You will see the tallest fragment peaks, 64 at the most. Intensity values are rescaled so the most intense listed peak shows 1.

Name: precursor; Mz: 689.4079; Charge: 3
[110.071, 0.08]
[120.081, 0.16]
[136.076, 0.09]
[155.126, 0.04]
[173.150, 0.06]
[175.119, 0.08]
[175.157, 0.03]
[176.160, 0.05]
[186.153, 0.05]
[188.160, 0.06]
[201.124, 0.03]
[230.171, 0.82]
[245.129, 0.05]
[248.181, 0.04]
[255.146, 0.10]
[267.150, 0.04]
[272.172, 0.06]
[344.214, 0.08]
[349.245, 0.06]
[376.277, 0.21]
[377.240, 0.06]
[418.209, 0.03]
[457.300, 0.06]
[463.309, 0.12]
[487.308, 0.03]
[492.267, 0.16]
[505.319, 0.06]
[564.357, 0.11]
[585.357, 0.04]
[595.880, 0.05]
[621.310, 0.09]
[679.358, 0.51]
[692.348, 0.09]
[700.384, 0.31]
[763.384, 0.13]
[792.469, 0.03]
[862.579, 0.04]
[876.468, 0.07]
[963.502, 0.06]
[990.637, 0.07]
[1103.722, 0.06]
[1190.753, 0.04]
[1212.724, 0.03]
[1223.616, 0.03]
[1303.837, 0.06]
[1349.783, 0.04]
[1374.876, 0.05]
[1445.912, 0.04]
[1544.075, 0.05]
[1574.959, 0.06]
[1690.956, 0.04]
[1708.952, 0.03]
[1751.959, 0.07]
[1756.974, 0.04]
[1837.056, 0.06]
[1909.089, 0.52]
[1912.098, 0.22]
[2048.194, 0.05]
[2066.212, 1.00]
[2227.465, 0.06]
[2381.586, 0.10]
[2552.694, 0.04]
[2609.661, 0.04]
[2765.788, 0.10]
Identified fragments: 376.277 y1+ +K(tmt), 505.319 y2+ +E, 862.579 y3+ +K(tmt), 990.637 y4+ +Q, 1103.722 y5+ +I, 1190.753 y6+ +S, 595.880 y6++, 1303.837 y7+ +L, 1374.876 y8+ +A, 1445.912 y9+ +A, 1574.959 y10+ +E, 377.240 b1+ +(tmt)-F, 492.267 b2+ +D, 621.310 b3+ +E, 692.348 b4+ +A, 763.384 b5+ +A, 876.468 b6+ +L, 963.502 b7+ +S, 1690.956 b11+, 487.308 y2-H2O+, 349.245 a1+, 2066.212 prec+, 120.081 imm F, 230.171 whole tag
Candidate peptides:
- (tmt)-FDEAALSIQK(tmt)EK(tmt) - 0.99
Monoisotopic mass: 2065.2028 Da
Precursor mass error: -0.4 ppm
Explained intensity: 49%
Bond coverage: 11 of 11
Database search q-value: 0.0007
Source protein: Gamma-soluble NSF attachment protein (NAPG, Q99747)
Species: Homo sapiens
Neutral mass: 2065.202 Da

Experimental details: Sample: Homo sapiens. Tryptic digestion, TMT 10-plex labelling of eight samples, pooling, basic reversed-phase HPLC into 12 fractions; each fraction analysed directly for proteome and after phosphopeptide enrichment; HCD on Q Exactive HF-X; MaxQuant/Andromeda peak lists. Sample details: strain: iPSC line with NKX2-1 GFP and SFTPC tdTomato reporters; material: iPSC-derived alveolar epithelial type 2 cells; genotype: doxycycline-inducible KRAS G12D in AAVS1; extract: whole proteome; tmt mix: doxycycline vs vehicle. Digest: trypsin. Instrument: Q Exactive HF-X. Note that fragments of known charge are reported as if singly charged.